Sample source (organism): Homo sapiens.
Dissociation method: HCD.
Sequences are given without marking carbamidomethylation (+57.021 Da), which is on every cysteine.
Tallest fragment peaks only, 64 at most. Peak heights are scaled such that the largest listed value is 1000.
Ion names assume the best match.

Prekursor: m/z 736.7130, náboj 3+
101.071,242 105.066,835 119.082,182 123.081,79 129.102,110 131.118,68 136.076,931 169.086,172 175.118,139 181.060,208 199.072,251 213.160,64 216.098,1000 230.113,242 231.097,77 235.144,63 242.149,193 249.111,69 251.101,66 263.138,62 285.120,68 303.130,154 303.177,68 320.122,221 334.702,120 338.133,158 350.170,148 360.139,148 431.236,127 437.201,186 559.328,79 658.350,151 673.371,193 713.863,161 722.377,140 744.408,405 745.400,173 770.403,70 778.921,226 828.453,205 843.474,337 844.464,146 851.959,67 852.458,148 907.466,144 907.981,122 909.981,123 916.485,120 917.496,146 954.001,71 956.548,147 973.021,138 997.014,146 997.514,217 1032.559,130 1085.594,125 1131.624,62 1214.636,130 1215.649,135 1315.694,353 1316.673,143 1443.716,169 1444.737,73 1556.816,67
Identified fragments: y1 +R 175.118, y2 +Q 303.177, y3 +Q 431.236, y4 +K 559.328, y5 +N 673.371, y6 +A 744.408, y7 +V 843.474, y8 +L 956.548, y9 +E 1085.594, y10 +E 1214.636, y11 +T 1315.694, y11^2 658.350, y12^2 +Q 722.377, y13 +L 1556.816, y13^2 778.921, y14^2 +V 828.453, y15^2 +Y 909.981, y17^2 +SS 997.014, b2 +SQ 216.098, b3 +S 303.130, y12-NH3^2 713.863, y13-NH3^2 770.403, b2-NH3 199.072, b3-H2O 285.120, internal VL 213.160, internal QT 230.113, internal TE 231.097, internal YV-CO 235.144, internal LQ 242.149, internal SY 251.101, internal YV 263.138, internal SSY-H2O 320.122, internal SSY 338.133, internal SYV 350.170, internal TEE 360.139, internal SSYV 437.201, imm Q 101.071, imm Y 136.076, y17^2 13C 997.514, y10 13C 1215.649
Possible sequences:
* SQSSYVLQTEELVANKQQR, 0.99
Chemical formula: C93H154N28O34; Precursor error: -0.5 ppm; Explained intensity: 68%; Protein match: Semenogelin-1 (SEMG1, P04279); Position in protein: 190-208; Protein's organism: Homo sapiens; Precursor neutral mass: 2207.117 Da